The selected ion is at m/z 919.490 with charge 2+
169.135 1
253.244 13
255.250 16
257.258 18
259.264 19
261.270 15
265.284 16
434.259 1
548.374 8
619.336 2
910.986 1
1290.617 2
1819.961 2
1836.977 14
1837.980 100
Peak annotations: 548.374 = y(2)+ +PK(tmtpro), 434.259 = b(1)+ +(tmtpro)-E, 619.336 = b(3)+ +GQ, 1290.617 = b(10)+, 910.986 = precursor-NH3++, 1837.980 = precursor+
Hits: {"(tmtpro)-EGQPVSESGDPK(tmtpro)": 0.90}
Modifications: a TMTpro tag on the N-terminus and a TMTpro tag on K12
Calculated mass: 1836.9715 Da
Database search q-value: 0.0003
Observed mass: 1836.965 Da
Order taken from the database: G2-Q3, P4-D10, P11-K12

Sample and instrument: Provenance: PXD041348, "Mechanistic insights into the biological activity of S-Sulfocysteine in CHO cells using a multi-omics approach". Source organism: Cricetulus griseus. Conditions of this sample: run type: fraction series; strain: CHO-K1 GS; material: cells; extract: tryptic peptides, high pH reversed-phase fraction; fraction: fraction 1. The peptides come from proteins digested with trypsin. Instrument for these spectra: timsTOF Pro.